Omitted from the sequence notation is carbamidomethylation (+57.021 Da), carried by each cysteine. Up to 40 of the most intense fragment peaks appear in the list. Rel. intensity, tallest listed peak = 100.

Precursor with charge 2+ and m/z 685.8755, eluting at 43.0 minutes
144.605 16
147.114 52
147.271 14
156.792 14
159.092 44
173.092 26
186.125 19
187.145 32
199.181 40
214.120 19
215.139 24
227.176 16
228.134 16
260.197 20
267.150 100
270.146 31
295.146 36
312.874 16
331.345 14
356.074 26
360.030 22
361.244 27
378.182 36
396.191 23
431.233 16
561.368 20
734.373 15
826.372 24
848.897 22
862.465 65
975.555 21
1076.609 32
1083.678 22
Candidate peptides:
1. FFTIWDTVTLK | confident, 99%
Modified residues: none
Elemental formula: C68H99N13O17
Theoretical neutral mass: 1369.7282 Da
Backbone bonds with an ion: 7 of 10
Order not shown by the fragments: W5-D6, T7-V8
Assigned peaks: y1 = 147.114; imm W = 159.092; internal-TI-CO = 187.145; internal-TI = 215.139; y2 = 260.197; a2 = 267.150; b2 = 295.146; y3 = 361.244; b3-H2O = 378.182; b3 = 396.191; y5 = 561.368; y7 = 862.465; y8 = 975.555; y9 = 1076.609

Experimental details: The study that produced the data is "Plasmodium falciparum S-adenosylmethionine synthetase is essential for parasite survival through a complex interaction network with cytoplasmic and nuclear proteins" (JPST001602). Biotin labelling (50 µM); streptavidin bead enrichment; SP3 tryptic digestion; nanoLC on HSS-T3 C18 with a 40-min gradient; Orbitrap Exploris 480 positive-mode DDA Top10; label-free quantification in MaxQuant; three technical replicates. The sample: organism: Plasmodium falciparum; strain: NF54; extract: streptavidin pull-down of biotinylated proteins; method: nanoLC-MS/MS Orbitrap Exploris 480 DDA positive mode. Digested with trypsin. Spectra were acquired by HCD fragmentation.